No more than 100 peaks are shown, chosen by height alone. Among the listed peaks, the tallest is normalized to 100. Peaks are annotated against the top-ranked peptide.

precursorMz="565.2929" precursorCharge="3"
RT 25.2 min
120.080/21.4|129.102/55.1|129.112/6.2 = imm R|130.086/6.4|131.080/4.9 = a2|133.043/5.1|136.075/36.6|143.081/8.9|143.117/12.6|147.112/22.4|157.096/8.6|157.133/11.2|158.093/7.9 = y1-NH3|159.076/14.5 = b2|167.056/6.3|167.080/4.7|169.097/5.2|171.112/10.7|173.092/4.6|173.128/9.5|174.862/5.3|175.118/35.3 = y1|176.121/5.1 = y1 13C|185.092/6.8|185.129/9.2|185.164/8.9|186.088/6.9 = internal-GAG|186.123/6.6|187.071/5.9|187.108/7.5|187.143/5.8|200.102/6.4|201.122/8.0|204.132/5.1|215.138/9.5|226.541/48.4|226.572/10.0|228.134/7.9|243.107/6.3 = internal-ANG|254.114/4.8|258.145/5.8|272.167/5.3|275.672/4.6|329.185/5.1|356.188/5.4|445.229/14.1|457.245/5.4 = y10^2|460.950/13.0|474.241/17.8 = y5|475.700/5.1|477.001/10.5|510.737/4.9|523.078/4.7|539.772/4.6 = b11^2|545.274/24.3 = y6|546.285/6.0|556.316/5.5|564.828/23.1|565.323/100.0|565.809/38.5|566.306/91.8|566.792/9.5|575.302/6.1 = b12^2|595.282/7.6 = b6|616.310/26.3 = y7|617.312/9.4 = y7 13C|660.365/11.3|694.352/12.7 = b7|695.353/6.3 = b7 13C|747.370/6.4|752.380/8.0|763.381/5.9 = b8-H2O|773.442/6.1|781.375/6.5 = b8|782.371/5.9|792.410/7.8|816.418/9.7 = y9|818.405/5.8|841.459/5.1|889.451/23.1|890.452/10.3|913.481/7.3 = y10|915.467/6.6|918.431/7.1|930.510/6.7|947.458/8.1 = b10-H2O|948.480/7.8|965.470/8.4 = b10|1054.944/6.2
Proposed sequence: TGEHAVVSPSLAANGAGR
Probability correct: 99%
Mods: none | Precursor mass error: +1.5 ppm | Share of listed intensity explained: 23% | Bonds covered: 10 of 17

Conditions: The protease used was trypsin. Instrument: Orbitrap Exploris 480 (fragmentation by HCD).